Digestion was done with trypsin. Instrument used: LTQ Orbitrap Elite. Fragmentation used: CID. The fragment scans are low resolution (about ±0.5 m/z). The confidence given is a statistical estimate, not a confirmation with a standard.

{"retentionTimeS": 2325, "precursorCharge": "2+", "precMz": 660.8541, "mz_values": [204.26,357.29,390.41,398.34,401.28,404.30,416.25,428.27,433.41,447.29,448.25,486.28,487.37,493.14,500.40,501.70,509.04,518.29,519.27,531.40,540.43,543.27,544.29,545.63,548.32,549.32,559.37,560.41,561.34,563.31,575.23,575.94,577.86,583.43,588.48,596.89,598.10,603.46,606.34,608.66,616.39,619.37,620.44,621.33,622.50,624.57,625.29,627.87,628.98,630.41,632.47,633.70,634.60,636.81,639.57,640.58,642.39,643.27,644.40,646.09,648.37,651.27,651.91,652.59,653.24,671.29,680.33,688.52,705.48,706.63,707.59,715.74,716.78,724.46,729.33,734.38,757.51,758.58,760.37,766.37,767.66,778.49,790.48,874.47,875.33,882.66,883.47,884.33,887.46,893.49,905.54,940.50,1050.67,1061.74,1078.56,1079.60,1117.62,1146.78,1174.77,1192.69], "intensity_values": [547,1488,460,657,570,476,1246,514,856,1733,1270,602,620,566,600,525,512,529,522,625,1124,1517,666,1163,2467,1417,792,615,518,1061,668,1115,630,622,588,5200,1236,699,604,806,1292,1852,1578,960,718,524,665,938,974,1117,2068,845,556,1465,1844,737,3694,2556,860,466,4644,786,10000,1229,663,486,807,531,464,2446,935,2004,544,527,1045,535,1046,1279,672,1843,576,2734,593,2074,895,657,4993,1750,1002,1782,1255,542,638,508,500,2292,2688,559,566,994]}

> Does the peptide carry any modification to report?
No reportable modification.

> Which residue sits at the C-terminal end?
K, lysine.

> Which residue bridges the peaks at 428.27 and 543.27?
The separation is 115.00, consistent with aspartate (D) at residue mass 115.03.

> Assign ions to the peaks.
204.26 (y2) | 398.34 (y4-H2O) | 416.25 (y4) | 428.27 (b3) | 447.29 (y8^2+) | 540.43 (y9^2+) | 543.27 (b4) | 544.29 (b4 13C) | 563.31 (y5) | 596.89 (y10^2+) | 630.41 (b5) | 651.91 (prec-H2O^2+) | 758.58 (b6) | 760.37 (y7-H2O) | 778.49 (y7) | 887.46 (b7-H2O) | 893.49 (y8) | 905.54 (b7) | 1079.60 (y9) | 1117.62 (b9) | 1192.69 (y10)

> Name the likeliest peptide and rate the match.
KLWDSKFPDGK
P(correct): 99%

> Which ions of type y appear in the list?
y2, y4, y5, y7, y8, y9 and y10.

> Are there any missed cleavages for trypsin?
Cleavage did not occur after K1 and K6; the total is 2.

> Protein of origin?
SoxAX cytochrome complex subunit A (BAE27_09495, A0A1E7YLZ3), residues 92 to 102; it is shared, with other genes numbering 1.